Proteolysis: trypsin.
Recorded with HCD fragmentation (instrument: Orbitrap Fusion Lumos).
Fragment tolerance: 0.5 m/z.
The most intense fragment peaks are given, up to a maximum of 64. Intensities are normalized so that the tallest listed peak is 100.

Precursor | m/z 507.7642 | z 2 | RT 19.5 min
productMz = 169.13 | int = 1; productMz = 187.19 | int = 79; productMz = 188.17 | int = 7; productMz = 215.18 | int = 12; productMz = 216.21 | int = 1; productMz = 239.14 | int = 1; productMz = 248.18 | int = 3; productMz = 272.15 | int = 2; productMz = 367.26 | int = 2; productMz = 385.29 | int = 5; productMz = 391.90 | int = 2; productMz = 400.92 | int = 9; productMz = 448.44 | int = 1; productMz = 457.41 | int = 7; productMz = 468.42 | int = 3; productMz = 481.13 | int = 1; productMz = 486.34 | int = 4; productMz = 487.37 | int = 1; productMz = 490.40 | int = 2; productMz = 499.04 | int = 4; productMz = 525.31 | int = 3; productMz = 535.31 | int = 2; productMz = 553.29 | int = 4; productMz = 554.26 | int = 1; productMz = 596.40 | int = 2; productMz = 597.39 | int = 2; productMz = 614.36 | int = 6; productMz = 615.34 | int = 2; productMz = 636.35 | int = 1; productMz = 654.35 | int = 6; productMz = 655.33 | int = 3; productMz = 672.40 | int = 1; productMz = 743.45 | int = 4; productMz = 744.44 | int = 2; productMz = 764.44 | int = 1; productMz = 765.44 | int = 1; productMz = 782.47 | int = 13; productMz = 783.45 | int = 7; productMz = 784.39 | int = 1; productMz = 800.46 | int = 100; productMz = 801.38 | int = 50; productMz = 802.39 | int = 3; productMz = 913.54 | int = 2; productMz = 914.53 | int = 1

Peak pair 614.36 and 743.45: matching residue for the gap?
The spacing of 129.09 matches glutamate (E), whose residue mass is 129.04.

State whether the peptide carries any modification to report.
No reportable modification.

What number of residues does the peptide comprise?
Length: 9 residues.

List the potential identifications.
TIGEQTHTK
Certainty: firm, 99%

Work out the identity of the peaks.
248.18	y2
385.29	y3
486.34	y4
614.36	y5
743.45	y6
800.46	y7
400.92	y7(2+)
913.54	y8
457.41	y8(2+)
215.18	b2
468.42	y4-18
597.39	y5-17
782.47	y7-18
187.19	a2
499.04	parent-18(2+)
487.37	y4 M+1
615.34	y5 M+1
744.44	y6 M+1
801.38	y7 M+1
914.53	y8 M+1

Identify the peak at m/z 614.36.
The ion observed at m/z 614.36 is y5. It represents the last 5 residues (QTHTK), charge 1+.